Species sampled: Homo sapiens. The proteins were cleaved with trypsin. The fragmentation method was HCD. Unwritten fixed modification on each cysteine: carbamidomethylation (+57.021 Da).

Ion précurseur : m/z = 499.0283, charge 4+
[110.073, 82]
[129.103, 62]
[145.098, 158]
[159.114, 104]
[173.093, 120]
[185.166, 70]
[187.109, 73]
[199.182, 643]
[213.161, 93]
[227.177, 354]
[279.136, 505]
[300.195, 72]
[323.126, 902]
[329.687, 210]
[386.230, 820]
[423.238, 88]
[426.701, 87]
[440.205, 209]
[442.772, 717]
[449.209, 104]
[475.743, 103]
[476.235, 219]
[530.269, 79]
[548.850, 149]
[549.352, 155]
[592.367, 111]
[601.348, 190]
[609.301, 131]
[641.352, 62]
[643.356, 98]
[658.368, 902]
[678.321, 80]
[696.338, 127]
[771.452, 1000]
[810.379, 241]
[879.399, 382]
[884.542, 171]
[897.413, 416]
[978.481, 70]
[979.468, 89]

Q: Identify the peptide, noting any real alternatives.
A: TALHGESNSVLIIGPRGSGK - confident

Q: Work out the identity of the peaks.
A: 601.348 y6 | 658.368 y7 | 329.687 y7++ | 771.452 y8 | 386.230 y8++ | 884.542 y9 | 442.772 y9++ | 548.850 y11++ | 592.367 y12++ | 173.093 b2 | 423.238 b4 | 609.301 b6 | 696.338 b7 | 810.379 b8 | 897.413 b9 | 449.209 b9++ | 129.103 y1-H2O | 187.109 y2-NH3 | 678.321 b7-H2O | 879.399 b9-H2O | 440.205 b9-H2O++ | 145.098 a2 | 185.166 internal-VL-CO | 199.182 internal-LI-CO | 213.161 internal-VL | 227.177 internal-LI | 300.195 internal-SVL | 110.073 imm H | 549.352 y11++ 13C

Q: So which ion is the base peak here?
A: The identity of the m/z 771.452 peak is y8: the last 8 residues (IGPRGSGK), charge 1+.